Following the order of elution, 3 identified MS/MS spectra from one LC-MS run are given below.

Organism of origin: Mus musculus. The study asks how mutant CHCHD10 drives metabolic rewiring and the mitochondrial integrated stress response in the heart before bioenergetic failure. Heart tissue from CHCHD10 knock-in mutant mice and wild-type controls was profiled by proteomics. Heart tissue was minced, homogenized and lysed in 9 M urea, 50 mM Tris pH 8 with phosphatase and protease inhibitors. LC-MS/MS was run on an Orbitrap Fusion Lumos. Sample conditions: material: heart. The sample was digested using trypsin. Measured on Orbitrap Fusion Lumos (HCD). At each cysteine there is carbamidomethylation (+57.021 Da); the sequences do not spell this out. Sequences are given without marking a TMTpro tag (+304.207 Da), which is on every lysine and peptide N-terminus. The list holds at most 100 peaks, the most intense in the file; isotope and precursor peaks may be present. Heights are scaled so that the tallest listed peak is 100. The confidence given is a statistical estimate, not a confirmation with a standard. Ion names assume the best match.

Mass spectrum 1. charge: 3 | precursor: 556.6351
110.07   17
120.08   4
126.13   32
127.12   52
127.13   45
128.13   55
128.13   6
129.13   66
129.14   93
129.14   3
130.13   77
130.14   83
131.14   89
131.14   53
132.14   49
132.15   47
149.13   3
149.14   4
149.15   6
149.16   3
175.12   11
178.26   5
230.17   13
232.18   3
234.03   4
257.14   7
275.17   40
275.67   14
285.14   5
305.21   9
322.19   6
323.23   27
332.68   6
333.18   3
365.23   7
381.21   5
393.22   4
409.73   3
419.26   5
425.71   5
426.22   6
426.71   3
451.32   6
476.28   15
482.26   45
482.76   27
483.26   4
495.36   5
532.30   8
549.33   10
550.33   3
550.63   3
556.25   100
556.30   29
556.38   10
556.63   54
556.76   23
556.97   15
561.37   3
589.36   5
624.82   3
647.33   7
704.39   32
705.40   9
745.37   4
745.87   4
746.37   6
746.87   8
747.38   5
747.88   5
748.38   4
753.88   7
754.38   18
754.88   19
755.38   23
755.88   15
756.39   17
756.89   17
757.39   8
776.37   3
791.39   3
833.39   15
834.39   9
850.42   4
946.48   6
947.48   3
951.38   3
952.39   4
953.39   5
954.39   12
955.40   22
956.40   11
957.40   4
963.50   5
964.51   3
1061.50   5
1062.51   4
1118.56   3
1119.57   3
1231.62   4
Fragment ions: 129.14 is reporter ion; 131.14 is reporter ion; 130.14 is reporter ion; 130.13 is reporter ion; 129.13 is reporter ion; 128.13 is reporter ion; 556.63 is parent^3 13C; 131.14 is reporter ion; 127.12 is reporter ion; 132.14 is reporter ion; 132.15 is reporter ion; 127.13 is reporter ion; 482.26 is y8^2; 275.17 is y4^2; 126.13 is reporter ion; 704.39 is b4; 556.30 is parent^3; 482.76 is y8^2 13C; 833.39 is y7-NH3; 476.28 is b2; 556.97 is parent^3 13C2; 275.67 is y4^2 13C; 175.12 is y1; 549.33 is y4; 705.40 is b4 13C; 305.21 is cleaved tag; 834.39 is y7-NH3 13C; 532.30 is y4-NH3; 647.33 is y5-NH3; 322.19 is y2; 332.68 is y5^2; 946.48 is y8-NH3; 426.22 is y7^2 13C; 128.13 is reporter ion; 963.50 is y8; 419.26 is b1; 425.71 is y7^2; 589.36 is b3; 1061.50 is y9-NH3; 483.26 is y8^2 13C2; 120.08 is imm. F; 850.42 is y7; 1231.62 is y11-NH3; 1062.51 is y9-NH3 13C; 964.51 is y8 13C; 550.33 is y4 13C; 947.48 is y8-NH3 13C; 1118.56 is b8; 624.82 is y11^2; 776.37 is y6-NH3; 561.37 is a3; 426.71 is y7^2 13C2; 1119.57 is b8 13C; 550.63 is parent-NH3^3; 333.18 is y5^2 13C; 129.14 is reporter ion
Best hit: NGLDLGEDARFR via the M+1 peak [0.99]

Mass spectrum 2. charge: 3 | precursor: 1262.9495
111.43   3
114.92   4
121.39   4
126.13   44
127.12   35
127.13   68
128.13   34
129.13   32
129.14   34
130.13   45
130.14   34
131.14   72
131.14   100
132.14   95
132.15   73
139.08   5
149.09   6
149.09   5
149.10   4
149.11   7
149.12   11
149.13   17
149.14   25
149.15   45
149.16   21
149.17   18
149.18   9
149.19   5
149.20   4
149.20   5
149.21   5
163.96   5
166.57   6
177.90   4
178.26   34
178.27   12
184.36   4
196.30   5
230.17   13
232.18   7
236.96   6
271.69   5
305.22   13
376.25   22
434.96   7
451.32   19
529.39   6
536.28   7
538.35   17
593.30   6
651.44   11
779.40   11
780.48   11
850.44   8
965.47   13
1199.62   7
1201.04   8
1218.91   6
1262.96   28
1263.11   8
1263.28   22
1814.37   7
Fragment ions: 131.14 is reporter ion; 132.14 is reporter ion; 132.15 is reporter ion; 131.14 is reporter ion; 127.13 is reporter ion; 130.13 is reporter ion; 126.13 is reporter ion; 127.12 is reporter ion; 130.14 is reporter ion; 128.13 is reporter ion; 129.14 is reporter ion; 129.13 is reporter ion; 376.25 is b1; 451.32 is y1; 538.35 is y2; 965.47 is b7; 305.22 is cleaved tag; 780.48 is y4; 651.44 is y3; 779.40 is b5; 850.44 is b6; 536.28 is b2; 593.30 is b3
Best hit: ACGSVADCTFEELCERPLGASDYLELSK via the M+1 peak [0.90]

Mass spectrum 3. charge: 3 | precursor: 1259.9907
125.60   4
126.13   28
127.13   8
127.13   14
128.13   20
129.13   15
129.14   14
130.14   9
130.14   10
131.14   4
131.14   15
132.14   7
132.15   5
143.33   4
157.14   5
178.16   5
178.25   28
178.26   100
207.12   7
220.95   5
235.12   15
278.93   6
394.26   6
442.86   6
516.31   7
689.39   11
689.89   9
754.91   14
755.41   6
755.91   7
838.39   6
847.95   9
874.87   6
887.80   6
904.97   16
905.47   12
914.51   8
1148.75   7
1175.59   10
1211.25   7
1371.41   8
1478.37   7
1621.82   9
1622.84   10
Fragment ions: 126.13 is reporter ion; 128.13 is reporter ion; 904.97 is b9^2; 129.13 is reporter ion; 131.14 is reporter ion; 129.14 is reporter ion; 127.13 is reporter ion; 754.91 is b7^2; 905.47 is b9^2 13C; 689.39 is b6^2; 130.14 is reporter ion; 1175.59 is y11; 689.89 is b6^2 13C; 130.14 is reporter ion; 1621.82 is y15; 847.95 is b8^2; 127.13 is reporter ion; 914.51 is y9; 132.14 is reporter ion; 755.91 is b7^2 13C2; 755.41 is b7^2 13C; 132.15 is reporter ion; 131.14 is reporter ion
Best hit: SKNYEFMWNPHLGYILTCPSNLGTGLR via the M+1 peak [0.85]